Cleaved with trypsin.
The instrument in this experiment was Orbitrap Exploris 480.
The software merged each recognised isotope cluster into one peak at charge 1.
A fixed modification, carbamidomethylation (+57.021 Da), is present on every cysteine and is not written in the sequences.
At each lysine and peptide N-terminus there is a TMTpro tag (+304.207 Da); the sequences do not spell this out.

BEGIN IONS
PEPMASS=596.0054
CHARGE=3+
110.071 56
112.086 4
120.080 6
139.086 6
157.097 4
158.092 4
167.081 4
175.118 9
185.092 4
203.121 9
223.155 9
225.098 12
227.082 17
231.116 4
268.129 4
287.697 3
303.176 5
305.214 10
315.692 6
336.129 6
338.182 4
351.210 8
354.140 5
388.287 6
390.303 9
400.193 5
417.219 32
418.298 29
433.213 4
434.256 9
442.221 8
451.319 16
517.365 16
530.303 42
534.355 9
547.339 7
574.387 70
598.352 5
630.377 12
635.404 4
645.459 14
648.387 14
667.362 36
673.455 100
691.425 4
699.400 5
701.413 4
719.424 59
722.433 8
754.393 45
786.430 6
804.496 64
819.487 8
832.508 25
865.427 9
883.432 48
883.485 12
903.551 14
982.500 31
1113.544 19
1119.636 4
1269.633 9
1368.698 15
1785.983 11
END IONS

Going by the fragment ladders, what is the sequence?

The precursor ion at m/z 596.0054 carries charge 3+, so its neutral mass is 1784.994 Da.

y series, read from the C-terminus, starting from water plus a proton (19.018):
y1 175.118: +156.100 = R
y(n) 303.176: +128.058 = a gap (could be Q, or A + G, in either order)
y(n) 417.219: +114.043 = N
y(n) 530.303: +113.084 = L/I
y(n) 667.362: +137.059 = H
y(n) 754.393: +87.031 = S
y(n) 883.432: +129.039 = E
y(n) 982.500: +99.068 = V
y(n) 1113.544: +131.044 = M
y(n) 1269.633: +156.089 = a gap (could be R, or G + V, in either order)
y(n) 1368.698: +99.065 = V
Last y ion to MH+: 417.30 = L/I with the terminal +304.21

Starting from a proton (1.007), the b series reads from the N-terminus:
b1 418.298: +417.291 = L/I with the terminal +304.21
b2 517.365: +99.067 = V
b3 574.387: +57.022 = G
b4 673.455: +99.068 = V
b5 804.496: +131.041 = M
b(n) 1119.636: +315.140 = a gap (could be E + W, in either order)

That gives LVGVMVESHLN[gap 128.058]R; these steps do not settle the rest. Any L could be I.

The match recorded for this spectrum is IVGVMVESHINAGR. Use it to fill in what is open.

128.058 = AG (calculated 128.059)
The whole peptide comes to 1784.989 Da, against 1784.994 measured.

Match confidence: 0.99
Annotation:
- 110.071: H immonium
- 112.086: R-NH3 immonium
- 157.097: internal-VG
- 158.092: y1-NH3
- 175.118: y1
- 203.121: internal-VM-CO
- 225.098: internal-SH
- 231.116: internal-VM
- 303.176: y3
- 305.214: intact tag
- 336.129: internal-ESH-H2O
- 338.182: internal-SHI
- 354.140: internal-ESH
- 390.303: a1
- 400.193: y4-NH3
- 417.219: y4
- 418.298: b1
- 433.213: y8-H2O++
- 442.221: y8++
- 517.365: b2
- 530.303: y5
- 574.387: b3
- 645.459: a4
- 667.362: y6
- 673.455: b4
- 754.393: y7
- 804.496: b5
- 865.427: y8-H2O
- 883.432: y8
- 982.500: y9
- 1113.544: y10
- 1119.636: b8
- 1269.633: y12
- 1368.698: y13
- 1785.983: precursor